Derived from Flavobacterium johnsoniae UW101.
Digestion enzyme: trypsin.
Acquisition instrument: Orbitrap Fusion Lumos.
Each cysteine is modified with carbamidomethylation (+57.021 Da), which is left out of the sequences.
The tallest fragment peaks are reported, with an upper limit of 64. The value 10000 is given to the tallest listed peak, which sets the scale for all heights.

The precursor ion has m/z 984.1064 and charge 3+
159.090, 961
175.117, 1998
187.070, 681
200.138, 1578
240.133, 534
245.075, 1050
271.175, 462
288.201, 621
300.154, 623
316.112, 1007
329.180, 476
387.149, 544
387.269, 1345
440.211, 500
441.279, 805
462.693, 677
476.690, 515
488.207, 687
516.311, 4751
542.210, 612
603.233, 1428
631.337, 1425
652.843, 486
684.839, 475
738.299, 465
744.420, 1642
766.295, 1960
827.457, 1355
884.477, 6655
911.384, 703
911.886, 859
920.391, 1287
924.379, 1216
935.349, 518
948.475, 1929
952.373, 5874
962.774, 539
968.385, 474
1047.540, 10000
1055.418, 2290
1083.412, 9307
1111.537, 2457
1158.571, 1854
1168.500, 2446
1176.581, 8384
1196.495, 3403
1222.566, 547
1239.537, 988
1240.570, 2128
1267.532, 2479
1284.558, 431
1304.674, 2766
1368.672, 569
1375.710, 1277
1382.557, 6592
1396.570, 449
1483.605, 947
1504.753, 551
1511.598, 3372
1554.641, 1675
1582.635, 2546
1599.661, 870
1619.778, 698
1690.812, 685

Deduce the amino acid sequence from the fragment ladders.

Precursor neutral mass is 2949.297 Da (m/z 984.1064, charge state 3+).

y series read C-terminus first; origin at water plus a proton (19.018):
y1 175.117: +156.099 = R
y2 288.201: +113.084 = L/I
y3 387.269: +99.068 = V
y4 516.311: +129.042 = E
y5 631.337: +115.026 = D
y6 744.420: +113.083 = L/I
y8 948.475: +204.055 = a gap consistent with G + M(+15.99)
y9 1111.537: +163.062 = Y
y10 1240.570: +129.033 = E
y11 1368.672: +128.102 = K
MH+ - last y ion: 1581.63 = a stretch that the mass alone does not identify

b ions, from the N-terminus, starting at a proton (1.007):
b? 488.207: +487.200 = a stretch that the mass alone does not identify
b? 603.233: +115.026 = D
b? 766.295: +163.062 = Y
b? 952.373: +186.078 = W
b? 1083.412: +131.039 = M
b? 1196.495: +113.083 = L/I
b? 1267.532: +71.037 = A
b? 1382.557: +115.025 = D
b? 1511.598: +129.041 = E
b? 1582.635: +71.037 = A

Partial sequence: <487.200>DYWMLADEAKEY<204.055>LDEVLR. Mass does not tell L from I, so L stands for either.

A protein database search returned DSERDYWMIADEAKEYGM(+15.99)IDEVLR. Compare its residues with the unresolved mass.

Gap 487.200 -> DSER (487.203)
Gap 204.055 -> GM(+15.99) (204.057)
Total: 2949.316 Da calculated, 2949.297 Da from the precursor.

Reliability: very high
Peaks accounted for: imm. W 159.090 | y1 175.117 | AD internal 187.070 | AK internal 200.138 | DE internal 245.075 | y2-NH3 271.175 | y2 288.201 | IAD internal 300.154 | ADE internal 316.112 | EAK internal 329.180 | ADEA internal 387.149 | y3 387.269 | b7 2+ 476.690 | b4 488.207 | y4 516.311 | b8 2+ 542.210 | b5 603.233 | y5 631.337 | y11-CH4SO 2+ 652.843 | y11 2+ 684.839 | a6 738.299 | y6 744.420 | b6 766.295 | y7-CH4SO 827.457 | y8-CH4SO 884.477 | b15-H2O 2+ 911.384 | b15-H2O 2+ isotope 911.886 | b15 2+ 920.391 | a7 924.379 | b7-NH3 935.349 | y8 948.475 | b7 952.373 | p-CH4SO 3+ 962.774 | y9-CH4SO 1047.540 | a8 1055.418 | b8 1083.412 | y9 1111.537 | a9 1168.500 | y10-CH4SO 1176.581 | b9 1196.495 | y10-H2O 1222.566 | a10 1239.537 | y10 1240.570 | b10 1267.532 | y11-CH4SO 1304.674 | y11 1368.672 | y12-CH4SO 1375.710 | b11 1382.557 | a12 1483.605 | y13-CH4SO 1504.753 | b12 1511.598 | a13 1554.641 | b13 1582.635 | y14-CH4SO 1619.778 | y15-CH4SO 1690.812